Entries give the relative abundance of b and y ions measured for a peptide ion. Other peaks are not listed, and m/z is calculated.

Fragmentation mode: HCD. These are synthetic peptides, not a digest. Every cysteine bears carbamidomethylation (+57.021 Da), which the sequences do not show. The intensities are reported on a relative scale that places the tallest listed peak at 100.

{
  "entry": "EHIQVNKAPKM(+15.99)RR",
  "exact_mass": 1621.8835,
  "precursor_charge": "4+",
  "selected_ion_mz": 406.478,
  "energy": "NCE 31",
  "mz_values": [175.119,258.818,267.109,339.531,352.205,380.193,382.552,387.724,415.240,451.771,452.935,498.621,508.251,508.793,558.327,573.325,607.320,622.356,678.898],
  "intensity_values": [44,7,64,11,100,34,10,90,14,69,29,5,47,67,42,5,14,23,4],
  "ion": ["y1","y6^3","b2","y8^3","y5^2","b3","b10^3","y6^2","y10^3","y7^2","y11^3","y12^3","b4","y8^2","y9^2","b10^2","b5","y10^2","y11^2"]
}

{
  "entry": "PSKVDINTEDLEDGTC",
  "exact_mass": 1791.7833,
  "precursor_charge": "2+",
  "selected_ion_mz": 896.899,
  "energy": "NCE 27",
  "mz_values": [179.048,185.092,280.096,313.187,337.118,452.145,581.187,694.271,728.844,807.878,855.457,984.500,1099.527,1212.611,1341.653,1456.680,1614.749],
  "intensity_values": [100,8,32,9,17,26,14,12,11,15,9,14,14,20,32,22,11],
  "ion": ["y1","b2","y2","b3","y3","y4","y5","y6","b13^2","b15^2","b8","b9","b10","b11","b12","b13","b15"]
}

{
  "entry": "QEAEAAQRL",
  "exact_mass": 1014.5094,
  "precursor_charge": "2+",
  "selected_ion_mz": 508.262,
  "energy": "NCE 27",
  "mz_values": [258.108,288.203,329.146,379.711,416.262,442.715,487.299,558.336,687.378,758.416,887.458],
  "intensity_values": [23,15,8,8,31,15,73,100,42,77,12],
  "ion": ["b2","y2","b3","y7^2","y3","b8^2","y4","y5","y6","y7","y8"]
}

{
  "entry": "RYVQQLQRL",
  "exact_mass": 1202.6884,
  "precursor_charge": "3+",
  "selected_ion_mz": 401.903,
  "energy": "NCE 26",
  "mz_values": [132.102,265.176,274.153,288.203,320.172,338.182,416.262,419.240,529.346,547.299,657.404,675.357,785.463],
  "intensity_values": [4,5,19,15,58,4,100,86,78,64,50,35,2],
  "ion": ["y1","y4^2","b4^2","y2","b2","b5^2","y3","b3","y4","b4","y5","b5","y6"]
}

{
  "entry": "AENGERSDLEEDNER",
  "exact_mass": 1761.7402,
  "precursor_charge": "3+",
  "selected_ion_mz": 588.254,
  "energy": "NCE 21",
  "mz_values": [201.087,315.130,331.641,396.162,418.204,430.181,452.704,486.723,533.231,551.244,615.765,631.784,662.274,673.279,696.305,724.816,781.838,791.317,846.359,859.354,904.401,972.438,1101.481],
  "intensity_values": [29,5,3,3,3,5,3,8,10,16,6,3,21,2,3,18,100,11,3,5,2,5,2],
  "ion": ["b2","b3","y5^2","y6^2","y3","b8^2","y7^2","b9^2","y4","b10^2","b11^2","y10^2","y5","b12^2","y11^2","y12^2","y13^2","y6","y14^2","b8","y7","b9","b10"]
}